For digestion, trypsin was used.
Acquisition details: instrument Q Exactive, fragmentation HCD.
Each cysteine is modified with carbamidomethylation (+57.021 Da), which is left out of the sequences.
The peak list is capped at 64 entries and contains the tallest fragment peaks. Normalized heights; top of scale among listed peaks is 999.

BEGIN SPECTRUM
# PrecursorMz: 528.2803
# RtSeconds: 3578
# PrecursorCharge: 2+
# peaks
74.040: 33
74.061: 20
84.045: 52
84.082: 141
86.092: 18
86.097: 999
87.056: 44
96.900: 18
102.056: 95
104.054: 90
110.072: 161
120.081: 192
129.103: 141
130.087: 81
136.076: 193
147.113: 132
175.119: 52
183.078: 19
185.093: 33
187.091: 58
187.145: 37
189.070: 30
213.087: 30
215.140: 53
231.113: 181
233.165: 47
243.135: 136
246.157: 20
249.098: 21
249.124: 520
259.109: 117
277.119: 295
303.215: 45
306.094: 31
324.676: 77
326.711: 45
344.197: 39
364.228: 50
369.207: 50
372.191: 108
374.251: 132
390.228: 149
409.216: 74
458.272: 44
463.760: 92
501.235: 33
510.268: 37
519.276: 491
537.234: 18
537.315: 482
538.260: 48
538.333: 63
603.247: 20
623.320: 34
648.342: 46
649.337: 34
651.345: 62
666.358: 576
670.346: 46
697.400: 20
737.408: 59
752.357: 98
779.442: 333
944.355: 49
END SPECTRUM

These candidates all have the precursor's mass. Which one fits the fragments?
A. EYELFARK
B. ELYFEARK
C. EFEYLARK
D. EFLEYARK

D = EFLEYARK.

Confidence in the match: confident, 99%
Peak identities: y1 (147.113), y2 (303.215), y3 (374.251), y4 (537.315), y5 (666.358), y6 (779.442), y6^2+ (390.228), y7^2+ (463.760), b2 (277.119), y1-18 (129.103), y1-17 (130.087), y5-18 (648.342), y5-17 (649.337), y5-18^2+ (324.676), b2-18 (259.109), b3-18 (372.191), b4-18 (501.235), a1 (102.056), a2 (249.124), precursor-18^2+ (519.276), LE-28 internal (215.140), LE internal (243.135), imm E-18 (84.045), imm K-17 (84.082), imm L/I (86.097), imm F (120.081), imm Y (136.076)